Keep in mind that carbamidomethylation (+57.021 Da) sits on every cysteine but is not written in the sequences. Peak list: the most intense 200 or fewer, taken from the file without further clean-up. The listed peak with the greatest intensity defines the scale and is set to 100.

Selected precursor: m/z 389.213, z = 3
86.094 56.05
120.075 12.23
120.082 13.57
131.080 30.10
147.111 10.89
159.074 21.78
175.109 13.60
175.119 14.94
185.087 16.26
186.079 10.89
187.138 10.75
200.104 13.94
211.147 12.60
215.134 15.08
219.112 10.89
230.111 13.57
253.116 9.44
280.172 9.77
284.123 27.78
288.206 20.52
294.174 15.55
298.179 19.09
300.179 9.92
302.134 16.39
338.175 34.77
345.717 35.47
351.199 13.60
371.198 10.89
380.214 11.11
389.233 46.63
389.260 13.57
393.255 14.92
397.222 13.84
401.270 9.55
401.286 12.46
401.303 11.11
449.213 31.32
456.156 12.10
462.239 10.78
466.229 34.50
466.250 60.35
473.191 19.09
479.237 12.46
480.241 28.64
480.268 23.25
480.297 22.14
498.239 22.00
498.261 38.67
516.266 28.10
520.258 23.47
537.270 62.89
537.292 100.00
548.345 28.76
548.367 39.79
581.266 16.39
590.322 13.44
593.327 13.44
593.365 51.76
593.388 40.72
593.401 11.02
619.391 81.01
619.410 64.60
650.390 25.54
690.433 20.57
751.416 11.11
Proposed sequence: EATLTIAQYR
How sure: almost certain
Chemical formula: C51H84N14O17
Calculated monoisotopic mass: 1164.6139 Da
Matched intensity: 23%
Bonds covered: 6 of 9
Observed mass: 1164.617 Da
Residues the ladder does not order: E1-T3, Q8-Y9
Fragment matches: y1 (175.12) | y3 (466.25) | y4 (537.27) | y6 (751.42) | b3 (302.13) | b5 (516.27) | y3-NH3 (449.21) | y4-NH3 (520.26) | b3-H2O (284.12) | b5-H2O (498.26) | imm(L/I) (86.09)

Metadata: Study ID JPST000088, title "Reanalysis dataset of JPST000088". Taxonomy: Homo sapiens. Raw data were re-searched with three search engines and a combined score under target-decoy FDR control. Runs are repeated analyses of the same fibroblast line, with no experimental groups. The enzyme used for digestion was trypsin. Instrument for these spectra: TripleTOF 5600.